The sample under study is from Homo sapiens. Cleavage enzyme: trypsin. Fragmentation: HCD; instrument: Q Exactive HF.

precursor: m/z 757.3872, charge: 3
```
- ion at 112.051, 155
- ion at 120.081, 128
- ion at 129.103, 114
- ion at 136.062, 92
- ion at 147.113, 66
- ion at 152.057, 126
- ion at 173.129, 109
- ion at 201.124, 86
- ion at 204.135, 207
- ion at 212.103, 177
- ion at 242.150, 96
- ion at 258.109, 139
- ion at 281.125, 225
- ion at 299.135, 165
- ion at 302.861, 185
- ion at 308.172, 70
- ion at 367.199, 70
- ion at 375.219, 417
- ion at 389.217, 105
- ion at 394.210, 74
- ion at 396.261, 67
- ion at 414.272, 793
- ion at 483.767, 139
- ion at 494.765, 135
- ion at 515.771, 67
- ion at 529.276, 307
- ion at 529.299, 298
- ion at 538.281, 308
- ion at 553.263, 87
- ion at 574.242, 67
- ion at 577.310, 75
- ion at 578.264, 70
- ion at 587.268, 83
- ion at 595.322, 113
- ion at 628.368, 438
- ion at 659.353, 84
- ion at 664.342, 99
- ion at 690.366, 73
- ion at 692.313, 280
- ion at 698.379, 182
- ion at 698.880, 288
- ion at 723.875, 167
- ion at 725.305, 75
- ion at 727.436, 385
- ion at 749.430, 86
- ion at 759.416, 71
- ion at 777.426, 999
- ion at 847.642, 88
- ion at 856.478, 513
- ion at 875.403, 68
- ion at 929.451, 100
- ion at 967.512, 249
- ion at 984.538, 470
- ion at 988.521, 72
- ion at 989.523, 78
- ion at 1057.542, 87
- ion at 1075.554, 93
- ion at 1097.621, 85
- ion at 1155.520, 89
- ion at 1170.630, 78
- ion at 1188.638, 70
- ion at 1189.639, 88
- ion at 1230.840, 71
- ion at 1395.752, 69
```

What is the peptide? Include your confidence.
HGISTVS[Phospho]LPNSLQEVVDPLGK - probable, 90%; else HGIS[Phospho]TVSLPNSLQEVVDPLGK - outside chance, 5%
These differ only in where the modification sits.

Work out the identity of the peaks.
129.103 y1-H2O | 147.113 y1 | 173.129 int IS-CO | 201.124 int IS | 204.135 y2 | 212.103 int PN | 242.150 int LQ | 258.109 int QE | 281.125 int PNS-H2O | 299.135 int PNS | 308.172 b3 | 389.217 b8-H3PO4++ | 396.261 y4-H2O | 414.272 y4 | 483.767 y9-H2O++ | 494.765 b10-H3PO4++ | 529.299 y5 | 538.281 b11-H3PO4++ | 577.310 b6-H2O | 578.264 b11-H2O++ | 587.268 b11++ | 595.322 b6 | 628.368 y6 | 664.342 b7-H3PO4 | 698.379 y13++ | 698.880 y13++ isotope | 727.436 y7 | 777.426 b8-H3PO4 | 856.478 y8 | 875.403 b8 | 967.512 y9-NH3 | 984.538 y9 | 988.521 b10-H3PO4 | 989.523 b10-H3PO4 isotope | 1075.554 b11-H3PO4 | 1097.621 y10 | 1155.520 b11-H2O | 1188.638 b12-H3PO4 | 1189.639 b12-H3PO4 isotope | 1395.752 y13

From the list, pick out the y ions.
y1, y2, y4, y5, y6, y7, y8, y9, y10 and y13.

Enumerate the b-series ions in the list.
b3, b6, b8 and b11.

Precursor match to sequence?
The m/z should be 757.3858 in theory, so the error is +1.9 ppm.